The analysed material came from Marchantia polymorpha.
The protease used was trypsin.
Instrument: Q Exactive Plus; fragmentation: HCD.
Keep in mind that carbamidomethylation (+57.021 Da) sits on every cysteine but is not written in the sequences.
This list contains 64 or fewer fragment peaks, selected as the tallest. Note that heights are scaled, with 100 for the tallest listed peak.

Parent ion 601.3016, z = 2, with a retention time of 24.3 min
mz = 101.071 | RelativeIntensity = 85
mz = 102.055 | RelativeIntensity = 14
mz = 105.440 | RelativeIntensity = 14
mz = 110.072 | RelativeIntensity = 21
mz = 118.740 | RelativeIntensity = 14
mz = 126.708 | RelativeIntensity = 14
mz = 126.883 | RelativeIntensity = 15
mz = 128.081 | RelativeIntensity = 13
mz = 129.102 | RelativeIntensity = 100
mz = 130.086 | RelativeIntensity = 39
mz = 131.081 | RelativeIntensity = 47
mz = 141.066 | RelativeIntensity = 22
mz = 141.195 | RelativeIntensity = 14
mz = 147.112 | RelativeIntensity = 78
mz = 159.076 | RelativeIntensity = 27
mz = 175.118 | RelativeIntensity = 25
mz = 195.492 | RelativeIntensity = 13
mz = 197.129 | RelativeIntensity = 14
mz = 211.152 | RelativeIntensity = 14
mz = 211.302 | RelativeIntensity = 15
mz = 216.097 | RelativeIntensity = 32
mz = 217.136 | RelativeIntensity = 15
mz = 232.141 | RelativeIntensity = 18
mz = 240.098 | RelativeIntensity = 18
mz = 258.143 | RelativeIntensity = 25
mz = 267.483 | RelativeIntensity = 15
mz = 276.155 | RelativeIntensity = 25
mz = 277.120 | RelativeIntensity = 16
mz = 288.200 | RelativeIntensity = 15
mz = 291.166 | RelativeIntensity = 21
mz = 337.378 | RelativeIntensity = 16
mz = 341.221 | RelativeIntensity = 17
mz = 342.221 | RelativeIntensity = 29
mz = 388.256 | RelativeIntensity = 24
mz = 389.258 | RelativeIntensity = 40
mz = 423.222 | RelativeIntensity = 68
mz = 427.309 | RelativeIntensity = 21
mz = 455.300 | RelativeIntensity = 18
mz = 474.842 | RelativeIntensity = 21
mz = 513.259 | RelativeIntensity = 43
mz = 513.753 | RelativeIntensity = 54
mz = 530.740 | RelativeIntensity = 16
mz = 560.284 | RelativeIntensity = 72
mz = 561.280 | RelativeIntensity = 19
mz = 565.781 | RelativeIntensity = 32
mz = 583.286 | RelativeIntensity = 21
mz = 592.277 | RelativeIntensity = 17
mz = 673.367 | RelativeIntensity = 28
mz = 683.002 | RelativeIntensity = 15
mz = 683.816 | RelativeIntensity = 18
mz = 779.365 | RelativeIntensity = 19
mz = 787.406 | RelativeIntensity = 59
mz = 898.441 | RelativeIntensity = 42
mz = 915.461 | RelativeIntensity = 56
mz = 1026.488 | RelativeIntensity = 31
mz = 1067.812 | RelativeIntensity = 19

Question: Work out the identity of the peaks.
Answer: y1 +K at 147.112; y2 +E at 276.155; y3 +F at 423.222; y4 +H at 560.284; y5 +I at 673.367; y6 +N at 787.406; y7 +Q at 915.461; y9(2+) +SQ at 565.781; b2 +AS at 159.076; y1-H2O at 129.102; y1-NH3 at 130.086; y2-H2O at 258.143; y7-NH3 at 898.441; y8-NH3 at 1026.488; y8-H2O(2+) at 513.259; y8-NH3(2+) at 513.753; b2-H2O at 141.066; a2 at 131.081; internal-SQ at 216.097; imm Q at 101.071; imm E at 102.055; imm H at 110.072

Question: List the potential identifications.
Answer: ASQQNIHFEK - 0.99

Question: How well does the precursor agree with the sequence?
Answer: Calculation gives m/z 601.3016, hence an error of -0.1 ppm.

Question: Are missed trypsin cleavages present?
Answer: No.